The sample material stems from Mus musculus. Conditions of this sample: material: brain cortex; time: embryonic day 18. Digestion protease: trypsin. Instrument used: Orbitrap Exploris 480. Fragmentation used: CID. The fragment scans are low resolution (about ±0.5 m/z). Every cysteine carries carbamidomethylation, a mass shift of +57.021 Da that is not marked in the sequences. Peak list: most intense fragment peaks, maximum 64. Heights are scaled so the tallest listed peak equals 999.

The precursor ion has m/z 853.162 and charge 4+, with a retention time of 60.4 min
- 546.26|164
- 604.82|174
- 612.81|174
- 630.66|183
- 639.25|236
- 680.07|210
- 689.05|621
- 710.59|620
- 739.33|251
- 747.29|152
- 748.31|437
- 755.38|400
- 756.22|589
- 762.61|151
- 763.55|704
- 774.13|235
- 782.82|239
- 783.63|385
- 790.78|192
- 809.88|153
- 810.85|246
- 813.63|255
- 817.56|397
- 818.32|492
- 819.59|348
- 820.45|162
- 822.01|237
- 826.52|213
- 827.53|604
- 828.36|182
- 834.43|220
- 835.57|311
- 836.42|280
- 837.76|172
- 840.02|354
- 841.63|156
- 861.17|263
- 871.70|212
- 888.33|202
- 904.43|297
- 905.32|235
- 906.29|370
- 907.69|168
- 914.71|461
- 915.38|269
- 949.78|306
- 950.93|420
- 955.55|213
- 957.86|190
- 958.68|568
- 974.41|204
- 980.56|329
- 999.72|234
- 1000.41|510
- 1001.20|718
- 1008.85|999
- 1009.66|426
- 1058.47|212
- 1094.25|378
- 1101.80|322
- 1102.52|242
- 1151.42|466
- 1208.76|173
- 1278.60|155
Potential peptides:
1. QSSGLYSLSSVVSVTSSSQP[Oxidation]VTCNVAHPATNTK: very low, 20%
2. QSSGLYSLSSVVSVTSSSQPVTCNVAHP[Oxidation]ATNTK: very low, 5%
Peaks accounted for (first sequence): y14^2 763.55, y15^2 827.53, y17^2 914.71, y18^2 957.86, y19^2 1008.85, y20^2 1058.47, y21^2 1101.80, y22^2 1151.42, b12 1208.76, b17^2 835.57, b17-18^2 826.52, b20^2 or y19-18^2 999.72, b13-17 or y25-18^2 1278.60